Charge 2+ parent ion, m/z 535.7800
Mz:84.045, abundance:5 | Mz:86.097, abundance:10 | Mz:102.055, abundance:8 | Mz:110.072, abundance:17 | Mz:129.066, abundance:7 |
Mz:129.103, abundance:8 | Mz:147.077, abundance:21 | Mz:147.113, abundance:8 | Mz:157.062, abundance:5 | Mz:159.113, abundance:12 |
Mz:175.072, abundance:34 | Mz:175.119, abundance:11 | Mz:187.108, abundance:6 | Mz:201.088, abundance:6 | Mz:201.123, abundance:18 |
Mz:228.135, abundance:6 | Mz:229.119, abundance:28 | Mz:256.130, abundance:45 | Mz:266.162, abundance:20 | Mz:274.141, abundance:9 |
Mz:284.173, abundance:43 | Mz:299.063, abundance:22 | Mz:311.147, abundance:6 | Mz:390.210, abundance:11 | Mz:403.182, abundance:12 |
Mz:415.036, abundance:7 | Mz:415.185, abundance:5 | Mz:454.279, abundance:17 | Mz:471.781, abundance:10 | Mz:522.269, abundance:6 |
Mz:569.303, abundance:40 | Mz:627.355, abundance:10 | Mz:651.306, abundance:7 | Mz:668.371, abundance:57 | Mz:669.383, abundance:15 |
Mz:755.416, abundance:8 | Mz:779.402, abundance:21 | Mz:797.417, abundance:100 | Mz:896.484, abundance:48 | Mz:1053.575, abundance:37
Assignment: SSVEVDAVHK
Confidence: 0.99
Other possibilities: n/a
Modifications: none
Elemental formula: C45H75N13O17
Intensity explained: 78%
Bonds covered: 7 of 9
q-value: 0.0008
Taxon: Homo sapiens
Stretches of unproven order: A7-V8
Marked peaks: 84.045: imm(E-H2O), 102.055: imm(E), 110.072: imm(H), 129.103: y1-H2O, 147.077: a2, 147.113: y1, 157.062: b2-H2O, 159.113: int(SV-CO), 175.072: b2, 187.108: int(SV), 201.123: int(VE-CO), 229.119: int(VE), 256.130: b3-H2O, 266.162: y2-H2O, 274.141: b3, 284.173: y2, 390.210: y7-H2O^2, 403.182: b4, 415.185: int(EVDA), 454.279: y4, 569.303: y5, 668.371: y6, 779.402: y7-H2O, 797.417: y7, 896.484: y8

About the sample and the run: Material from Homo sapiens was analysed. Recorded for this sample: extract: MHC class I immunoprecipitated peptides. These are peptides measured without any protease digest. The spectra were recorded on orbitrap.